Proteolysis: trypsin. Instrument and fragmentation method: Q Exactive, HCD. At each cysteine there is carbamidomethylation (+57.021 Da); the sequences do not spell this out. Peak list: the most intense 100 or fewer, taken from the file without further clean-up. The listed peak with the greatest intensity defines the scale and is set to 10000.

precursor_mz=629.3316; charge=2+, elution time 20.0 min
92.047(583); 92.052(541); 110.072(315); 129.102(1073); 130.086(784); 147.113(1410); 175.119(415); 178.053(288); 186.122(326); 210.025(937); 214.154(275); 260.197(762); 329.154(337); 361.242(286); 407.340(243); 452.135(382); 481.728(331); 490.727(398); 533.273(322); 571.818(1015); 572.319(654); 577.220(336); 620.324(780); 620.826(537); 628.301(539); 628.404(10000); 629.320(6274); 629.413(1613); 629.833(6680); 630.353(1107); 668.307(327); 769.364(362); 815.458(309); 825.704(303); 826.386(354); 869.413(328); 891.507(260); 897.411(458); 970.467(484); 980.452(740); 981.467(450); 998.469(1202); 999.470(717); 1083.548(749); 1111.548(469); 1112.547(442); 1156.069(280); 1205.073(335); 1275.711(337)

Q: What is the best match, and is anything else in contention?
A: DGRNPQTGATIK
Estimated confidence: confident, 99%

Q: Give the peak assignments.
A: 129.102 y1-H2O, 130.086 y1-NH3, 147.113 y1, 260.197 y2, 329.154 b3, 361.242 y3, 490.727 b10-H2O 2+, 571.818 y11 2+, 572.319 y11 2+ isotope, 620.324 prec-H2O 2+, 620.826 prec-H2O 2+ isotope, 668.307 b6, 769.364 b7, 815.458 y8, 826.386 b8, 897.411 b9, 970.467 a10, 980.452 b10-H2O, 998.469 b10, 999.470 b10 isotope, 1083.548 a11, 1111.548 b11, 1112.547 b11 isotope

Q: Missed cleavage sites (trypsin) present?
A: 1, after R3.

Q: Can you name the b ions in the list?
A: b3, b6, b7, b8, b9, b10 and b11.